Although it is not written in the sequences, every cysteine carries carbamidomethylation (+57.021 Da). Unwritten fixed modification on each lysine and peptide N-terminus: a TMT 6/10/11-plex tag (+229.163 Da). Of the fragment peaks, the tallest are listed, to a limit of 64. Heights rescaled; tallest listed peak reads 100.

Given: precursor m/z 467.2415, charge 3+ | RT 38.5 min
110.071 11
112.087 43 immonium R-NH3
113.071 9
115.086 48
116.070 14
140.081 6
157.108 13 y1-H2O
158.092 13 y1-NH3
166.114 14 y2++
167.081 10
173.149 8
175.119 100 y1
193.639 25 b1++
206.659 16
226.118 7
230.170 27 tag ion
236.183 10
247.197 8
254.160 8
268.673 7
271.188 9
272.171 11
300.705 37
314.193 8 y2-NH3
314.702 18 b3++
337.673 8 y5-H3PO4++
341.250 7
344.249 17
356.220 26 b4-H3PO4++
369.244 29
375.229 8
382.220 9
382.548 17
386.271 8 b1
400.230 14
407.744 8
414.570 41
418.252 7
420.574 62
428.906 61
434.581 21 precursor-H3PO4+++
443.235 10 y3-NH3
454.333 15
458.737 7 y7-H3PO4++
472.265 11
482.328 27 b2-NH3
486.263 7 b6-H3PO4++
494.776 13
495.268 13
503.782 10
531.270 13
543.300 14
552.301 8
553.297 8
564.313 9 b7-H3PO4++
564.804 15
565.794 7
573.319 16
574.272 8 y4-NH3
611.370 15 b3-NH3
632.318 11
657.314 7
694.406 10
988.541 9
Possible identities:
1) RLET(ph)MERR - 99%
Mods: phosphorylation on T4; Chemical formula: C51[13C]4H100N18[15N]O19PS; Theoretical neutral mass: 1398.7006 Da; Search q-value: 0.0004; Protein's organism: Homo sapiens; Neutral mass: 1398.703 Da; Order taken from the database: L2-E3, T4-E6

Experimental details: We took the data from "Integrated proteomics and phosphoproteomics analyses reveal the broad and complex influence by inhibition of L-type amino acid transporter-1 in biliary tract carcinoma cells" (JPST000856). Sample: Homo sapiens. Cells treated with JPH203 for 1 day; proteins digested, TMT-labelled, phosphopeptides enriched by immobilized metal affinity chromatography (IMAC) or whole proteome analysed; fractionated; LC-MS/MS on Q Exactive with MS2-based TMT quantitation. The sample: strain: HuCCT1; material: biliary tract cancer cells; extract: IMAC phosphopeptide enrichment. Proteolysis was carried out with trypsin. The peptides were measured on Q Exactive.